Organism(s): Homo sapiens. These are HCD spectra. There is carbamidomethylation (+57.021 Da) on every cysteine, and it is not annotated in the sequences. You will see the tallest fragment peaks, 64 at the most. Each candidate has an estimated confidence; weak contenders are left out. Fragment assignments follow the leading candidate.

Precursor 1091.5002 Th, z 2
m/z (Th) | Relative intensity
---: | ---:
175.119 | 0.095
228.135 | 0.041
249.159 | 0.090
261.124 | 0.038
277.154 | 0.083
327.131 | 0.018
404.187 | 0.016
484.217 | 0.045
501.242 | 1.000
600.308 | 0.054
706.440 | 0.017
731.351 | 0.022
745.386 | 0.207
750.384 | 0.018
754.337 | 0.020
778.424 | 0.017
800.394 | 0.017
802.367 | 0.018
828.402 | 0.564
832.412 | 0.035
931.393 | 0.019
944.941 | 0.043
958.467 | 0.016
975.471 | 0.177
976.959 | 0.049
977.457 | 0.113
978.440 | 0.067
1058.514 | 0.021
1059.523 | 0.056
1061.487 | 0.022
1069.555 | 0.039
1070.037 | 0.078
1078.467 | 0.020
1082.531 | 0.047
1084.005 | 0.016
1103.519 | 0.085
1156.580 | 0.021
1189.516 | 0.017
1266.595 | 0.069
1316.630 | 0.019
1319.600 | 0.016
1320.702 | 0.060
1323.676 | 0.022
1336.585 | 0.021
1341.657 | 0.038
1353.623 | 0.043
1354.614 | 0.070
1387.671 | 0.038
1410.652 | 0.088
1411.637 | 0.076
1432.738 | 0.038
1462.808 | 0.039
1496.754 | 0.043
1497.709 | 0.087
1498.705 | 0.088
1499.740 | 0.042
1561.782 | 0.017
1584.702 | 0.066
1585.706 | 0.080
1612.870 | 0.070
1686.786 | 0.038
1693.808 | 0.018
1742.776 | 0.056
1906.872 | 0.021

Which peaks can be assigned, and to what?
m/z 175.119: y1
m/z 249.159: a2
m/z 277.154: b2
m/z 327.131: YY internal
m/z 404.187: y4
m/z 484.217: y5-NH3
m/z 501.242: y5
m/z 600.308: y6
m/z 731.351: y7
m/z 754.337: b7-H2O
m/z 828.402: y8
m/z 975.471: y9
m/z 1103.519: y10
m/z 1189.516: b11-H2O
m/z 1266.595: y11
m/z 1336.585: b12-H2O
m/z 1353.623: y12
m/z 1410.652: y13
m/z 1584.702: y15
m/z 1585.706: y15 M+1
m/z 1742.776: y17

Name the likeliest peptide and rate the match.
LYYGTSSGSYQFPMVPGGDR
Match confidence: very strong
Runners-up: none in contention

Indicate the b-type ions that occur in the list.
b2.

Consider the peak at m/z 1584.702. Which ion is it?
Peak at m/z 1584.702, assigned y15: the last 15 residues (SSGSYQFPMVPGGDR), charge 1+.

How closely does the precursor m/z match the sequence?
The calculated m/z comes out at 1091.4991, for an error of +1.0 ppm.